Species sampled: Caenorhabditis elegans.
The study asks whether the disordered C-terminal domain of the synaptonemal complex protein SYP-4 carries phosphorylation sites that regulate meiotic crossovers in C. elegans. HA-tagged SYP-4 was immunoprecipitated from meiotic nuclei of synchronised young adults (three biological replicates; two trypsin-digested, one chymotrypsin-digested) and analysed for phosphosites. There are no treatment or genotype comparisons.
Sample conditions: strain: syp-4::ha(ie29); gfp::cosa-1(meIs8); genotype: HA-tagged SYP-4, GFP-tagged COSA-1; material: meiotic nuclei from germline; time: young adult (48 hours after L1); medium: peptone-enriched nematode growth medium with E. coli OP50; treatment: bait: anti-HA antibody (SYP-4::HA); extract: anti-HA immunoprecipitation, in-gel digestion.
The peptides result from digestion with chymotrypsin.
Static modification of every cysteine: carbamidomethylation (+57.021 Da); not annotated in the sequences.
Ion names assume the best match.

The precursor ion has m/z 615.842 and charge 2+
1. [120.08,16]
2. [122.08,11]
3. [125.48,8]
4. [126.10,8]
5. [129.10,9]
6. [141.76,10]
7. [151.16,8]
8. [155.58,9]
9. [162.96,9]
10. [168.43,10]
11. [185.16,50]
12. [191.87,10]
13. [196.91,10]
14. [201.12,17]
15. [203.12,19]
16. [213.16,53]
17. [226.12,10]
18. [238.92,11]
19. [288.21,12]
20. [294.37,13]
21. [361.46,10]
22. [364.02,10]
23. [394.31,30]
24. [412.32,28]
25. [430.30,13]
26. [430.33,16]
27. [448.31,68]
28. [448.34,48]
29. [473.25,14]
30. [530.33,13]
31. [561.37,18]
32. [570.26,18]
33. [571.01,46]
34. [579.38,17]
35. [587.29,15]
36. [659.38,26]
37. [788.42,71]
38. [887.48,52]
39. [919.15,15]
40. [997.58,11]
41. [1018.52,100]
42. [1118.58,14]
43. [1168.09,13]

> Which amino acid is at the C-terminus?
Leucine or isoleucine (L/I).

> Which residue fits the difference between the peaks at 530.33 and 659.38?
A gap of 129.05 fits glutamate (E), residue mass 129.04.

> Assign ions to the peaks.
185.16,a2
213.16,b2
288.21,y2
530.33,y4
659.38,y5
788.42,y6
887.48,y7
1018.52,y8

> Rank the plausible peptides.
IVMVEEIERL (99%)

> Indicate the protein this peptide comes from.
Uncharacterized protein F23B12.7 (F23B12.7, Q19753), residues 338 to 347.

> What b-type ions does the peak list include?
b2.

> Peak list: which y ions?
y2, y4, y5, y6, y7 and y8.

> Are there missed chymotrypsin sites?
Missed cleavages: none.